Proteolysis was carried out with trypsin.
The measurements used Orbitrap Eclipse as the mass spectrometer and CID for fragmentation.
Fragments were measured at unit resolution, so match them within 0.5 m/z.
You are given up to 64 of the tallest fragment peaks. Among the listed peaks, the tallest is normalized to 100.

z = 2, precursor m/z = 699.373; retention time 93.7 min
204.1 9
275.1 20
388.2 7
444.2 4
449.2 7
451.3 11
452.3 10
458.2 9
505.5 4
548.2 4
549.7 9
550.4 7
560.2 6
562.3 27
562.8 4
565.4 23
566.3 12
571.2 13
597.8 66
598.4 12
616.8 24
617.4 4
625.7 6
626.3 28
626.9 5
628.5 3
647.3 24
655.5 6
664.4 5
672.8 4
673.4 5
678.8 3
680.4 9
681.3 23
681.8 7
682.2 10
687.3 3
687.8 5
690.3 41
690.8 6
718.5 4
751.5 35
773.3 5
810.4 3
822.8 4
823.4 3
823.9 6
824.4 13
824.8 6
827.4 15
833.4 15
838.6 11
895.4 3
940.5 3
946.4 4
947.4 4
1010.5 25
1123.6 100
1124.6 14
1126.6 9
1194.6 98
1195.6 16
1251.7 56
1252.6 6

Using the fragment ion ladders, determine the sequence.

The precursor sits at m/z 699.373 with charge 2+, so the neutral mass is 1396.731 Da.

y series, reading in from the C-terminus, initial value water plus a proton (19.018):
y2 204.1: +185.1 = perhaps A + N, or G + Q (order unknown)
y3 275.1: +71.0 = A
y4 388.2: +113.1 = L/I
y6 560.2: +172.0 = perhaps A + T, or D + G (order unknown)
y7 647.3: +87.1 = S
y8 833.4: +186.1 = W
y9 946.4: +113.0 = L/I
From the final y ion to the full peptide (MH+): 451.3 = F with the terminal +304.21

b ions, from the N-terminus, starting at a proton (1.007):
b1 452.3: +451.3 = F with the terminal +304.21
b2 565.4: +113.1 = L/I
b3 751.5: +186.1 = W
b4 838.6: +87.1 = S
b5 895.4: +56.8 = G
b6 1010.5: +115.1 = D
b7 1123.6: +113.1 = L/I
b8 1194.6: +71.0 = A
b9 1251.7: +57.1 = G
End of the b ladder to MH+ - H2O: 128.0 = Q

The match is the peptide (+304.21)-FLWSGDIAGQ. Its calculated mass is 1396.731 Da. Caveat: nothing in these steps tells L from I.

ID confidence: secure, 99%
Ions assigned:
204.1  y2+
275.1  y3+
388.2  y4+
452.3  b1+
560.2  y6+
565.4  b2+
647.3  y7+
690.3  prec-H2O++
751.5  b3+
810.4  a4+
833.4  y8+
838.6  b4+
895.4  b5+
946.4  y9+
1010.5  b6+
1123.6  b7+
1124.6  b7+ 13C
1194.6  b8+
1195.6  b8+ 13C
1251.7  b9+
1252.6  b9+ 13C